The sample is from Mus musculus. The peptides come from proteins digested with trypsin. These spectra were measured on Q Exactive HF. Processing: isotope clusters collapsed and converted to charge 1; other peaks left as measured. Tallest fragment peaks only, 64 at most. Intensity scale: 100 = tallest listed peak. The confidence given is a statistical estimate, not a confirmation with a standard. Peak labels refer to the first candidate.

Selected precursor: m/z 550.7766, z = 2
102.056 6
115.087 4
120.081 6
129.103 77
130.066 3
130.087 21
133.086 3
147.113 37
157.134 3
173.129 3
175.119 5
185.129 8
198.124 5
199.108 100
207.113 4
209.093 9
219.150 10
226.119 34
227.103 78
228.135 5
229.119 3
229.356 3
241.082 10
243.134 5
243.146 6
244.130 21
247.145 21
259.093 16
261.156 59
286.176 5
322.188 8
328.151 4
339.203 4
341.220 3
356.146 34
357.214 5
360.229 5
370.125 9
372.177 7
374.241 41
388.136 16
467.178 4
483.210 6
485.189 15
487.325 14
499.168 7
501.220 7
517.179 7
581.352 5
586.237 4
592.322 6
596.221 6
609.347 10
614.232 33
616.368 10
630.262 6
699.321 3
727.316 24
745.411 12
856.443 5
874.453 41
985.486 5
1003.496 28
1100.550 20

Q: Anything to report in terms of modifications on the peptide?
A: No modifications to list.

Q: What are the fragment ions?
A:
ion	m/z
E immonium	102.056
y1-H2O	129.103
y1-NH3	130.087
y1	147.113
a2	199.108
b2-H2O	209.093
b2	227.103
internal LN	228.135
internal EE-H2O	241.082
internal EI	243.134
y2-H2O	243.146
y2-NH3	244.130
internal EE	259.093
y2	261.156
a3	328.151
internal ILN	341.220
b3	356.146
y3-NH3	357.214
internal EEE-H2O	370.125
internal EEI	372.177
y3	374.241
internal EEE	388.136
b4-H2O	467.178
b4	485.189
y4	487.325
internal EEEI	501.220
internal EEEE	517.179
a5	586.237
b5-H2O	596.221
b5	614.232
y5	616.368
a6	699.321
b6	727.316
y6	745.411
y7-H2O	856.443
y7	874.453
y8-H2O	985.486
y8	1003.496
precursor	1100.550

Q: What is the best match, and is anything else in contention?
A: PEEEEILNK (confidence 0.99)

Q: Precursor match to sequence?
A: The error is -1.0 ppm relative to the theoretical m/z of 550.7771.